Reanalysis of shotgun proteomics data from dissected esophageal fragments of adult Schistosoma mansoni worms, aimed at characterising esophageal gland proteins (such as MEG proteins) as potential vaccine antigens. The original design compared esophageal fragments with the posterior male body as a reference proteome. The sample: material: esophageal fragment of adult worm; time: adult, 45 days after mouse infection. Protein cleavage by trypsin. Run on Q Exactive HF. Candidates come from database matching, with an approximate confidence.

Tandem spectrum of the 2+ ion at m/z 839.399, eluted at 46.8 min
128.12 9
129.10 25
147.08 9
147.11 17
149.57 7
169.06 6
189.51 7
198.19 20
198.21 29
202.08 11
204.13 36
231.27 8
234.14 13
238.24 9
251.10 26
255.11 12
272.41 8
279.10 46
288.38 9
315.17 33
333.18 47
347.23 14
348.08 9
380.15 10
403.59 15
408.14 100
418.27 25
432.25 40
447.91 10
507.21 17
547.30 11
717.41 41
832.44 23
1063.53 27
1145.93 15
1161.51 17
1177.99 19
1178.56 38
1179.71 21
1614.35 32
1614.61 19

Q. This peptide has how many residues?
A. 19 residues in total.

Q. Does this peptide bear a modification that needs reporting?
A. Yes; deamidation on N12.

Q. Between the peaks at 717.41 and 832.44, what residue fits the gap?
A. The separation is 115.03, consistent with asparagine (N) with deamidation at residue mass 115.03.

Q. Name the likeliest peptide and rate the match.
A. GGSAGGLDSGSN(+0.98)GIEALSK (99%)

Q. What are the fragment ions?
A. 129.10 is y1-H2O, 147.11 is y1, 202.08 is b3, 234.14 is y2, 255.11 is b4-H2O, 347.23 is y3, 418.27 is y4, 547.30 is y5, 717.41 is y7, 832.44 is y8, 1063.53 is y11, 1161.51 is y12-NH3, 1178.56 is y12